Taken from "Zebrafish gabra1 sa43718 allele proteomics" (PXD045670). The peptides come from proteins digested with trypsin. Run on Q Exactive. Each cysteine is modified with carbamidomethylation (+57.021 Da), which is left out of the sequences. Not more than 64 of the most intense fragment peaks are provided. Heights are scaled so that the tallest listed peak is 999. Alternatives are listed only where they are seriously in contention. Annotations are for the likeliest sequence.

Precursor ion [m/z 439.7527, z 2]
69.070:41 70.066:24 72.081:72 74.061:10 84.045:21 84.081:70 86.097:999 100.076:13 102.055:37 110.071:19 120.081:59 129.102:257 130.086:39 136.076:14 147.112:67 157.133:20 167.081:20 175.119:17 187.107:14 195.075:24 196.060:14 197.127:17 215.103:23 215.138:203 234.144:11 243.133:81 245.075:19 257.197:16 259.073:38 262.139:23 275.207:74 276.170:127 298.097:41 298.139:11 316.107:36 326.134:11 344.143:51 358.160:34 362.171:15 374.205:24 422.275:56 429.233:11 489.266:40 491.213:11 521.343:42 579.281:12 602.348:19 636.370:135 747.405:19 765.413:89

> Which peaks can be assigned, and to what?
147.112 [y1 +K] | 275.207 [y2 +K] | 422.275 [y3 +F] | 521.343 [y4 +V] | 636.370 [y5 +D] | 765.413 [y6 +E] | 243.133 [b2 +IE] | 358.160 [b3 +D] | 129.102 [y1-H2O] | 130.086 [y1-NH3] | 257.197 [y2-H2O] | 747.405 [y6-H2O] | 374.205 [y6-H2O^2] | 215.138 [a2] | 187.107 [int. DV-CO] | 215.103 [int. DV] | 245.075 [int. ED] | 276.170 [int. FK] | 326.134 [int. EDV-H2O] | 344.143 [int. EDV] | 362.171 [int. DVF] | 491.213 [int. EDVF] | 72.081 [imm V] | 84.045 [imm E-H2O] | 84.081 [imm K-NH3] | 86.097 [imm L/I] | 102.055 [imm E] | 120.081 [imm F]

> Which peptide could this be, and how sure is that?
1. IEDVFKK (prob. 98%)

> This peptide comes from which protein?
creatine kinase (ckmb, A8E5L0), residues 259 to 265; it is shared, with other genes numbering 1.